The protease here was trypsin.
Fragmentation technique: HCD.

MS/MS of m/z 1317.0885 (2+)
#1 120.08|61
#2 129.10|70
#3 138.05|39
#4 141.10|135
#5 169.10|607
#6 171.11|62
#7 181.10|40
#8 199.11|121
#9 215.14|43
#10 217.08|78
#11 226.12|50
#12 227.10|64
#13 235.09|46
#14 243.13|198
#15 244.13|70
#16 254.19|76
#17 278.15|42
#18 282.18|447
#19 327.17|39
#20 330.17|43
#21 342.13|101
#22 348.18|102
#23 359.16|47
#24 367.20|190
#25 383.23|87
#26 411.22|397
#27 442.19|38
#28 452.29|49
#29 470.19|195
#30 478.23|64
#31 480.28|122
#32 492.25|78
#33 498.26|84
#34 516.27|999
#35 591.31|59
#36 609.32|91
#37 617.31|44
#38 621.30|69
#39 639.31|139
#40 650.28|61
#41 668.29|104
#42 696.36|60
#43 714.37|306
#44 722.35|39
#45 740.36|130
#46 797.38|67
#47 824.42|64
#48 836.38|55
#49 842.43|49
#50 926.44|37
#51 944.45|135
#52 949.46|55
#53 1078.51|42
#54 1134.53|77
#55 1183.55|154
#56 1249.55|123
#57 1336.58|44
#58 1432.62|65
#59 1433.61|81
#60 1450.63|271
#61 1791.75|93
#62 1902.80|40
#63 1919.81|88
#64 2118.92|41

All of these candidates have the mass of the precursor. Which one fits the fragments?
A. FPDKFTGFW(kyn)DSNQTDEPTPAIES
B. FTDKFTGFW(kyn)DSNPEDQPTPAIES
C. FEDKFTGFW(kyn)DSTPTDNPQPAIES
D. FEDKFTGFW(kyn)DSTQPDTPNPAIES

The peptide is FTDKFTGFW(kyn)DSNPEDQPTPAIES (B). Matching the b and y ions to the spectrum gives 6 for A, 18 for B, 3 for C and 3 for D.

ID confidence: 90%
Matched peaks: 235.09 -> y2+; 348.18 -> y3+; 516.27 -> y5+; 617.31 -> y6+; 714.37 -> y7+; 842.43 -> y8+; 1183.55 -> y11+; 492.25 -> b4+; 639.31 -> b5+; 740.36 -> b6+; 797.38 -> b7+; 944.45 -> b8+; 1134.53 -> b9+; 1249.55 -> b10+; 1336.58 -> b11+; 1450.63 -> b12+; 1791.75 -> b15+; 1919.81 -> b16+; 217.08 -> y2-H2O+; 330.17 -> y3-H2O+; 498.26 -> y5-H2O+; 696.36 -> y7-H2O+; 824.42 -> y8-H2O+; 621.30 -> b5-H2O+; 722.35 -> b6-H2O+; 926.44 -> b8-H2O+; 1432.62 -> b12-H2O+; 1433.61 -> b12-NH3+; 141.10 -> int(PA-CO); 169.10 -> int(PA); 171.11 -> int(PT-CO); 181.10 -> int(PT-H2O); 199.11 -> int(PT); 215.14 -> int(IE-CO); 226.12 -> int(QP); 227.10 -> int(PE); 243.13 -> int(IE); 244.13 -> int(DK); 282.18 -> int(PAI); 327.17 -> int(QPT); 342.13 -> int(PED); 367.20 -> int(PTPA); 383.23 -> int(TPAI); 411.22 -> int(PAIE); 442.19 -> int(DQPT); 470.19 -> int(PEDQ); 480.28 -> int(PTPAI); 609.32 -> int(PTPAIE); 668.29 -> int(PEDQPT); 120.08 -> immonium F